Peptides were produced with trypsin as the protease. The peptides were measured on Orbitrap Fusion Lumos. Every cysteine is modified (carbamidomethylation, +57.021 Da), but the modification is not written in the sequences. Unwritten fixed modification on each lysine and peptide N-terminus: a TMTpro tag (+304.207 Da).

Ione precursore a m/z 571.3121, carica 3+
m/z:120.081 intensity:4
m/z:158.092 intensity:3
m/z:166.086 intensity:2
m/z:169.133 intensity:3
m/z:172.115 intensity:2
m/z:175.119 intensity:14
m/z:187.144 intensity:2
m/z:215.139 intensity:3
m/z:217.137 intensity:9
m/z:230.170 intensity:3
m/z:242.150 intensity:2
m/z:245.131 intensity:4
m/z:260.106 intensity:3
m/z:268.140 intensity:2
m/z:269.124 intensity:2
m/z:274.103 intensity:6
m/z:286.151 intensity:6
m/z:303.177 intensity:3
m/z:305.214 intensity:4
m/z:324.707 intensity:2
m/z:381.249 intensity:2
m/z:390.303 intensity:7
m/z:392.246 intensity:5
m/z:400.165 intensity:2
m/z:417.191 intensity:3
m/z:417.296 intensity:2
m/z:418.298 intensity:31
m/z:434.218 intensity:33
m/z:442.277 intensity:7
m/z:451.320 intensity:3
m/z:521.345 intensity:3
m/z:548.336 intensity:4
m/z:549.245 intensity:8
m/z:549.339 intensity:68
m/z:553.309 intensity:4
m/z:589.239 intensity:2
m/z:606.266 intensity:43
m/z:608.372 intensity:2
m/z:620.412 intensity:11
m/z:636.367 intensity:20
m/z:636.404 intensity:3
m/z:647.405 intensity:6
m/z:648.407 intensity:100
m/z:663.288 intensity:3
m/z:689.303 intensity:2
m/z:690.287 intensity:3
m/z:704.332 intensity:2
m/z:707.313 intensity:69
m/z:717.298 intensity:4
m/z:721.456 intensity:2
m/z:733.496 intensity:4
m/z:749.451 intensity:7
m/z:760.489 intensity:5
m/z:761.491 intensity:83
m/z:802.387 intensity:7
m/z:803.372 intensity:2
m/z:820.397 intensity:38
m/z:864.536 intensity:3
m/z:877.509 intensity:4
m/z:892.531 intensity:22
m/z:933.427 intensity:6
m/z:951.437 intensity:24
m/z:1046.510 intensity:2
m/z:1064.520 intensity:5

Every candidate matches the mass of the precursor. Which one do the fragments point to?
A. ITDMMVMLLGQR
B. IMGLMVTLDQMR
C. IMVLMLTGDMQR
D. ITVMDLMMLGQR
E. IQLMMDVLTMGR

The peptide is IMVLMLTGDMQR (C).

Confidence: 0.99
What each peak is:
175.119 y1
303.177 y2
434.218 y3
549.245 y4
606.266 y5
707.313 y6
820.397 y7
951.437 y8
1064.520 y9
418.298 b1
549.339 b2
648.407 b3
761.491 b4
892.531 b5
158.092 y1-NH3
286.151 y2-NH3
417.191 y3-NH3
589.239 y5-NH3
689.303 y6-H2O
690.287 y6-NH3
802.387 y7-H2O
803.372 y7-NH3
933.427 y8-H2O
1046.510 y9-H2O
390.303 a1
521.345 a2
620.412 a3
733.496 a4
864.536 a5
187.144 LT-CO internal
215.139 LT internal
217.137 LM-CO internal
245.131 LM internal
260.106 MQ internal
274.103 TGD internal
305.214 tag ion